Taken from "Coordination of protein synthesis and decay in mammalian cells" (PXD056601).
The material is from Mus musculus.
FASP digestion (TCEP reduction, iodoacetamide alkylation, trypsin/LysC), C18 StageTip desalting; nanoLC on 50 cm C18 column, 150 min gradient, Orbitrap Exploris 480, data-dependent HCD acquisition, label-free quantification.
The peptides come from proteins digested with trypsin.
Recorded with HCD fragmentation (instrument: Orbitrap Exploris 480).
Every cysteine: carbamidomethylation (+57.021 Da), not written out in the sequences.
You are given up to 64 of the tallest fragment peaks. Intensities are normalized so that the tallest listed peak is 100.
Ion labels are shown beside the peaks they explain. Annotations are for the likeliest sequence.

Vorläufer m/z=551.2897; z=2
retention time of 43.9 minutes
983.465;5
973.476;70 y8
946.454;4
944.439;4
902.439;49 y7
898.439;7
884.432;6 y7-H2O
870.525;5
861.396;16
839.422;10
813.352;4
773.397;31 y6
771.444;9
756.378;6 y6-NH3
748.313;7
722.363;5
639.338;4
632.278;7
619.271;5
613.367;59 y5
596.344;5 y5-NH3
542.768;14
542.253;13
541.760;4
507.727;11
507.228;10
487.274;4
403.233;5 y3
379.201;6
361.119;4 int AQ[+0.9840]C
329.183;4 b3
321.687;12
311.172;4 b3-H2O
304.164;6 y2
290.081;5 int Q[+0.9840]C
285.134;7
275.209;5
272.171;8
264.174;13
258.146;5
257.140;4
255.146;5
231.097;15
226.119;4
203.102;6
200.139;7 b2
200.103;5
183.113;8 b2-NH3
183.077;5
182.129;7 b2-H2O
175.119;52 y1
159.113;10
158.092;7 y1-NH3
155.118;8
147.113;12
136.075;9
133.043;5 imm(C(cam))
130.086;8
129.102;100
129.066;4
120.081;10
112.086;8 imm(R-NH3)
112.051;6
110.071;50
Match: KAQ[+0.9840]CPIVER (confident)
Formula: C46H80N14O15S; Calculated monoisotopic mass: 1100.5648 Da; Intensity explained: 43%; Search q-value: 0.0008; Protein match: Small ribosomal subunit protein uS7 (Rps5, P97461); Residues: 63-71; Organism: Mus musculus; Neutral mass: 1100.565 Da